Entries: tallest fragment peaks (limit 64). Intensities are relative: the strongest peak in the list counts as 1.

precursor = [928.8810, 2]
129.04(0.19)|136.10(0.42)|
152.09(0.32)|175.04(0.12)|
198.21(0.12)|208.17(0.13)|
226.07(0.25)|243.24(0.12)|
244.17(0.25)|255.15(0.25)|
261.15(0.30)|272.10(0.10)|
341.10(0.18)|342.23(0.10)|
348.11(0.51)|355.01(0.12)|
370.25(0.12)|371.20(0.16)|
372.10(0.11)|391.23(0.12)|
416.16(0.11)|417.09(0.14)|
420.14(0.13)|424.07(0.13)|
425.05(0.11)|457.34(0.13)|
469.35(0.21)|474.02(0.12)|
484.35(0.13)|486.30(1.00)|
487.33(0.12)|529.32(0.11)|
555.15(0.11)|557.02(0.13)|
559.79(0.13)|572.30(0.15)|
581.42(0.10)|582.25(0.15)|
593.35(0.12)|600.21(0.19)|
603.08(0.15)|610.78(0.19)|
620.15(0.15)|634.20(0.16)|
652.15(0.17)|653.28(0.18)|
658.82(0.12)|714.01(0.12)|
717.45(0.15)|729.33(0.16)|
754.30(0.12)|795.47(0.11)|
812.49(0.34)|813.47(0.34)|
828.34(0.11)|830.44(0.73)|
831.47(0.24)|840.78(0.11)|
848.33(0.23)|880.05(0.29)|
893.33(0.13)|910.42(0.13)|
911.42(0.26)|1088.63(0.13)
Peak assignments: 129.04 = y1-H2O; 198.21 = b2-H3PO4; 243.24 = y2-H2O; 244.17 = y2-NH3; 255.15 = b3-H3PO4; 261.15 = y2; 370.25 = b4-H3PO4; 371.20 = y3-H2O; 457.34 = b5-H3PO4; 486.30 = y4; 487.33 = y4 isotope; 555.15 = b5; 572.30 = b6-H3PO4; 652.15 = b6-H2O; 653.28 = b6-NH3; 880.05 = precursor-H3PO4++; 1088.63 = y10
Likeliest peptide: S(ph)KGDSDVSDEEAAPQNK, probability 85% or SKGDS(ph)DVSDEEAAPQNK, probability 10%
Elemental formula: C70H114N21O36P | Explained intensity: 31% | Bonds covered: 4 of 16 | Precursor neutral mass: 1855.747 Da | Residues whose order the peaks leave open: S1-S5, D6-V7, S8-A13, P14-Q15, N16-K17

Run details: The origin of the sample is Mus musculus. Instrument = Orbitrap Fusion Lumos. MS2 resolution: low (0.5 m/z tolerance).